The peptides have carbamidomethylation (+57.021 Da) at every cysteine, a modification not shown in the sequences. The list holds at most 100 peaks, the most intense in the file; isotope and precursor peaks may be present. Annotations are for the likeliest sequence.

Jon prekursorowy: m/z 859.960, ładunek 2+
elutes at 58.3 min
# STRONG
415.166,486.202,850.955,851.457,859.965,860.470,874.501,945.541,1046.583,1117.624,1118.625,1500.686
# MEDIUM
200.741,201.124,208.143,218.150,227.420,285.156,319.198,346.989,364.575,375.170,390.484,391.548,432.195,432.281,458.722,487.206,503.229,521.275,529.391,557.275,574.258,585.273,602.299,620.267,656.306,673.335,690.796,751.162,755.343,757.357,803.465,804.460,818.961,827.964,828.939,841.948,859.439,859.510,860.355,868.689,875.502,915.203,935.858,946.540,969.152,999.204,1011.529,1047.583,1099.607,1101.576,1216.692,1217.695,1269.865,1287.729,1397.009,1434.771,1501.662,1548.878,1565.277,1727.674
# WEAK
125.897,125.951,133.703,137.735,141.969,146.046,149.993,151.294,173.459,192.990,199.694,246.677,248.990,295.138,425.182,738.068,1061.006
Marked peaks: y2-NH3 at 201.124, y2 at 218.150, b3 at 285.156, y3 at 319.198, int GVM(ox)A at 375.170, b4-NH3 at 415.166, b4 at 432.195, y4 at 432.281, b5-NH3 at 486.202, b5-NH3 M+1 at 487.206, b5 at 503.229, b6-NH3 at 585.273, b6 at 602.299, b7-NH3 at 656.306, b7 at 673.335, b8-NH3 at 757.357, y8 at 803.465, precursor-CH4SO++ at 827.964, precursor-H2O++ at 850.955, precursor-H2O++ M+1 at 851.457, precursor++ at 859.965, precursor++ M+1 at 860.470, y9 at 874.501, y9 M+1 at 875.502, y10 at 945.541, y10 M+1 at 946.540, y11 at 1046.583, y11 M+1 at 1047.583, y12-H2O at 1099.607, y12 at 1117.624, y12 M+1 at 1118.625, y13 at 1216.692, y13 M+1 at 1217.695, y14 at 1287.729, y15 at 1434.771
Top candidate: QGVM(ox)AVATAAGNTVITAK - 99%
Molecular formula: C72H127N21O25S
Monoisotopic mass: 1717.9033 Da
Matched intensity: 70%
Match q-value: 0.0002
From protein: Conserved domain protein (cbdbA1368, A0A916NZY3)
Protein positions: 241-258
Species: Dehalococcoides mccartyi
Neutral mass: 1717.905 Da
Residues the ladder does not order: Q1-V3, G11-V14, A17-K18

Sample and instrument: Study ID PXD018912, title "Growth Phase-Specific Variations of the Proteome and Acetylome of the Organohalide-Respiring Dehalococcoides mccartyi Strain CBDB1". The sample material stems from Dehalococcoides mccartyi CBDB1. Urea lysis with freeze/thaw and sonication, DTT/IAA, trypsin digestion, C18 desalting; acetyl-lysine peptides enriched with PTMScan antibody beads; nanoLC C18 100 min gradient, Orbitrap Fusion or Q Exactive HF, HCD data-dependent acquisition. Sample details: strain: CBDB1; material: cells; medium: carbonate-buffered synthetic medium with acetate, hydrogen and 1,2,3-trichlorobenzene. Cleaved with trypsin.